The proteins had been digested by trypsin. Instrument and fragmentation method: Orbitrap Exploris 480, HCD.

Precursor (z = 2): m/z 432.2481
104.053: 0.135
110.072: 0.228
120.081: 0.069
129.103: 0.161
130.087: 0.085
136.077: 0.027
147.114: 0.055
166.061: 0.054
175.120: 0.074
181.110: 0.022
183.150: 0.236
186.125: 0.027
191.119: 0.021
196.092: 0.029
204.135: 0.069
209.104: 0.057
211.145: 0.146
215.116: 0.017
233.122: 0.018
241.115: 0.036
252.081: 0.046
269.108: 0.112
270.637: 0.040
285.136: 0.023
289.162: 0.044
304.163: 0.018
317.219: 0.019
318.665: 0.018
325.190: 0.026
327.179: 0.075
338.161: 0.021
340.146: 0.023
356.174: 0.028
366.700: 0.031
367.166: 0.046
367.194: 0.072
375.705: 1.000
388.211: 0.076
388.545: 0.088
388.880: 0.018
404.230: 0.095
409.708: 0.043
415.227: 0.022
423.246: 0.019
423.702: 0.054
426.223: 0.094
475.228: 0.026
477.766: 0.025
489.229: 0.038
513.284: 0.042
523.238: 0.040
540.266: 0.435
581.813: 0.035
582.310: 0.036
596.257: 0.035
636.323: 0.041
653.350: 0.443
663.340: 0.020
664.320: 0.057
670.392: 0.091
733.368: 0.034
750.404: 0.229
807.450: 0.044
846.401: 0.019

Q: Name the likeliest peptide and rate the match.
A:
#1 LPLNHNR (near certain)

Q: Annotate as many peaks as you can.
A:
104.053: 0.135 [?]
110.072: 0.228 [immonium H]
120.081: 0.069 [?]
129.103: 0.161 [?]
130.087: 0.085 [?]
136.077: 0.027 [?]
147.114: 0.055 [?]
166.061: 0.054 [?]
175.120: 0.074 [y1]
181.110: 0.022 [?]
183.150: 0.236 [a2]
186.125: 0.027 [?]
191.119: 0.021 [?]
196.092: 0.029 [?]
204.135: 0.069 [?]
209.104: 0.057 [?]
211.145: 0.146 [b2]
215.116: 0.017 [?]
233.122: 0.018 [?]
241.115: 0.036 [?]
252.081: 0.046 [?]
269.108: 0.112 [?]
270.637: 0.040 [y4++]
285.136: 0.023 [?]
289.162: 0.044 [y2]
304.163: 0.018 [?]
317.219: 0.019 [?]
318.665: 0.018 [y5-NH3++]
325.190: 0.026 [int. PLN]
327.179: 0.075 [y5++]
338.161: 0.021 [?]
340.146: 0.023 [?]
356.174: 0.028 [?]
366.700: 0.031 [?]
367.166: 0.046 [?]
367.194: 0.072 [y6-NH3++]
375.705: 1.000 [y6++]
388.211: 0.076 [?]
388.545: 0.088 [?]
388.880: 0.018 [?]
404.230: 0.095 [?]
409.708: 0.043 [?]
415.227: 0.022 [?]
423.246: 0.019 [precursor-H2O++]
423.702: 0.054 [?]
426.223: 0.094 [y3]
475.228: 0.026 [?]
477.766: 0.025 [?]
489.229: 0.038 [?]
513.284: 0.042 [?]
523.238: 0.040 [y4-NH3]
540.266: 0.435 [y4]
581.813: 0.035 [?]
582.310: 0.036 [?]
596.257: 0.035 [?]
636.323: 0.041 [y5-NH3]
653.350: 0.443 [y5]
663.340: 0.020 [?]
664.320: 0.057 [?]
670.392: 0.091 [?]
733.368: 0.034 [?]
750.404: 0.229 [y6]
807.450: 0.044 [?]
846.401: 0.019 [?]

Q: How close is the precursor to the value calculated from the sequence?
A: Against the calculated m/z of 432.2459, the error is +5.0 ppm.

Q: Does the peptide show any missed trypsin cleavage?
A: None.

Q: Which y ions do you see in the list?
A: y1, y2, y3, y4, y5 and y6.